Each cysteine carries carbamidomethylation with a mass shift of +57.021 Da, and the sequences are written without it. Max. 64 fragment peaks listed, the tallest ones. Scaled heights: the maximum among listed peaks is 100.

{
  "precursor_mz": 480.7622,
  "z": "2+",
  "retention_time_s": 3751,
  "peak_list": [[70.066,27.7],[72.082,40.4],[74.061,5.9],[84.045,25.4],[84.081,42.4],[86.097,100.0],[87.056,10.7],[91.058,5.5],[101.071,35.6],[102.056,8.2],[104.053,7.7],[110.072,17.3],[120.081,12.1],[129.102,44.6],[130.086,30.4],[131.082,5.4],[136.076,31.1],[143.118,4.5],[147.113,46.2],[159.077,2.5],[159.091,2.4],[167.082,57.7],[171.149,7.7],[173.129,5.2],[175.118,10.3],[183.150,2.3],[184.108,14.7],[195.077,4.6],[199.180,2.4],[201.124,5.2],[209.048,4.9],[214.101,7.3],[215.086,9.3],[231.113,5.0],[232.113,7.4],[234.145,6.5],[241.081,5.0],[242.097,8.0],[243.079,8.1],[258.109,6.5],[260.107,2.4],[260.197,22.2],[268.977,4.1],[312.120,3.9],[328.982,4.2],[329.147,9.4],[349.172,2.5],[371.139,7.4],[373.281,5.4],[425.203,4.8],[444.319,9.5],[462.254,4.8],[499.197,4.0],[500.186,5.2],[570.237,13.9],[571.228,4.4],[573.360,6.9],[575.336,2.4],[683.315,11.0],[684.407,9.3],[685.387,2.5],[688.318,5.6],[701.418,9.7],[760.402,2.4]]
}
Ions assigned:
84.045 → immonium E-H2O
84.081 → immonium K-NH3
86.097 → immonium L/I
101.071 → a1
102.056 → immonium E
104.053 → immonium M
129.102 → y1-H2O
130.086 → y1-NH3
147.113 → y1
232.113 → a2
242.097 → b2-H2O
243.079 → b2-NH3
258.109 → internal QE
260.107 → b2
260.197 → y2
329.147 → internal QEA
371.139 → b3-NH3
373.281 → y3
444.319 → y4
499.197 → b4-H2O
500.186 → b4-NH3
570.237 → b5-H2O
573.360 → y5
683.315 → b6-H2O
701.418 → y6
Sequence: QMQEALLK 99%
Chemical formula: C41H73N11O13S | Backbone bonds with an ion: 6 of 7 | Measured neutral mass: 959.510 Da

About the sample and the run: Derived from Glycine max. Sample conditions: material: leaf; setting: growth chamber, vermiculite; time: 28 days after planting. Digestion protease: trypsin. The mass spectrometer was Q Exactive HF.